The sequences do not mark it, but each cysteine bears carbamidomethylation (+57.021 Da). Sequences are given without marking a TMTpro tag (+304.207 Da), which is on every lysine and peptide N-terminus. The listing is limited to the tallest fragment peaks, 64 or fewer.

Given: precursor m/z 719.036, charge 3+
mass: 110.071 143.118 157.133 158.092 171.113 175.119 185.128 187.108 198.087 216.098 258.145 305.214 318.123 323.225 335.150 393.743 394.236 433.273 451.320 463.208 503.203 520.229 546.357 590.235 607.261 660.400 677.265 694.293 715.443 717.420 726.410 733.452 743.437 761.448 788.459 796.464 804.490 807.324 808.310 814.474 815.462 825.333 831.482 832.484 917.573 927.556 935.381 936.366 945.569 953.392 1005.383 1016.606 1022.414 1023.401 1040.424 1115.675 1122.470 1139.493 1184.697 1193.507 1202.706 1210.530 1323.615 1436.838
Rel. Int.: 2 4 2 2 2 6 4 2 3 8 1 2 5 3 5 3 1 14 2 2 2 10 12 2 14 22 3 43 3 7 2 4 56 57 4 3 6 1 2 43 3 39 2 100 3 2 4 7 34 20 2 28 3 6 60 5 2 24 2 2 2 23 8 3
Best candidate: QLNTAIAVSQMSSGQCR (confidence 99%)
Molecular formula: C81[13C]7H152N26[15N]2O30S2
Matched intensity: 95%
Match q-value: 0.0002
Fragment annotation: internal-AV-CO 143.118; internal-AI-CO 157.133; y1-NH3 158.092; internal-AV 171.113; y1 175.119; internal-AI 185.128; internal-VS 187.108; internal-NT-H2O 198.087; internal-NT 216.098; internal-AVS 258.145; tag ion 305.214; y2-NH3 318.123; y2 335.150; b1 433.273; y3 463.208; y4-NH3 503.203; y4 520.229; b2 546.357; y5-NH3 590.235; y5 607.261; b3 660.400; y6-NH3 677.265; y6 694.293; a4 733.452; b4-H2O 743.437; b4 761.448; a5 804.490; y7-H2O 807.324; y7-NH3 808.310; b5-H2O 814.474; b5-NH3 815.462; y7 825.333; b5 832.484; a6 917.573; b6-H2O 927.556; y8-H2O 935.381; y8-NH3 936.366; b6 945.569; y8 953.392; b7 1016.606; y9-H2O 1022.414; y9-NH3 1023.401; y9 1040.424; b8 1115.675; y10-NH3 1122.470; y10 1139.493; b9-H2O 1184.697; y11-NH3 1193.507; b9 1202.706; y11 1210.530; y12 1323.615

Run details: Biological source: Rattus norvegicus. Sample details: material: hippocampus; time: aged (70 weeks old at start); tmt mix: ethanol gavage and water gavage rats; fraction: 7. The peptides result from digestion with trypsin. The instrument was Q Exactive HF.